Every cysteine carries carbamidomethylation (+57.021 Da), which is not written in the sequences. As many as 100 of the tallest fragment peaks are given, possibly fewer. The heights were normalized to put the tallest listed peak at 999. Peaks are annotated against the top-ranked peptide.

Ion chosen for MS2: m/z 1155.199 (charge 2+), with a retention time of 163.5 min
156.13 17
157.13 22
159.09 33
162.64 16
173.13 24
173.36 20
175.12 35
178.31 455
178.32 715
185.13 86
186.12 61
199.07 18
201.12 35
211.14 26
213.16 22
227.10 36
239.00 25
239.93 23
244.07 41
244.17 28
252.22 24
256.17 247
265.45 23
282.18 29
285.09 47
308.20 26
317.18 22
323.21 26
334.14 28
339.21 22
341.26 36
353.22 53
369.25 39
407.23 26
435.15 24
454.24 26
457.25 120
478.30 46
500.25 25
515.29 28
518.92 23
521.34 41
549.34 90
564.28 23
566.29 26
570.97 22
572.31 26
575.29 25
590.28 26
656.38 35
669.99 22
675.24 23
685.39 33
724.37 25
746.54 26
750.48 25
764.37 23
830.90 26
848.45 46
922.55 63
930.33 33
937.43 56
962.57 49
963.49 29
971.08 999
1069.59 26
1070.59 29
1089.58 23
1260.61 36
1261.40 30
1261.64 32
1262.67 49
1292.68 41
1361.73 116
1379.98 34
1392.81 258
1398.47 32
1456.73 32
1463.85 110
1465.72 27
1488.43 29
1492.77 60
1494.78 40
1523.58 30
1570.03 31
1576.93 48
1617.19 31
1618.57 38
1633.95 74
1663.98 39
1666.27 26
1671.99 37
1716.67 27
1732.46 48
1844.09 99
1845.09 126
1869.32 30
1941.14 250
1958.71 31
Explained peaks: a2+ = 157.13, imm W = 159.09, y1+ = 175.12, b2+ = 185.13, int(LP) = 211.14, b3+ = 256.17, int(ALP) = 282.18, int(LPP) = 308.20, a4+ = 341.26, b4+ = 369.25, y4+ = 457.25, int(PPLGL) = 478.30, int(PPLGLA) = 549.34, y6+ = 656.38, y17++ = 922.55, y18-NH3++ = 962.57, y18++ = 971.08, y9+ = 1069.59, y9+ isotope = 1070.59, y12+ = 1392.81, y13+ = 1463.85, y14+ = 1576.93, y15+ = 1633.95, y17+ = 1844.09, y17+ isotope = 1845.09, y18+ = 1941.14
Suggested sequence: ALALPPLGLAPLLNLWAKPQGR - 0.99
Intensity explained: 47% | Backbone bonds with an ion: 12 of 21 | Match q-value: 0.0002 | Source protein: Sex hormone-binding globulin (SHBG, P04278) | Protein positions: 325-346 | Organism: Homo sapiens

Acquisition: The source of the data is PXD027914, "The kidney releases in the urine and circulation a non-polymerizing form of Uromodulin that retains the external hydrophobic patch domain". Sample: Homo sapiens. Digested with trypsin. The fragmentation method was HCD.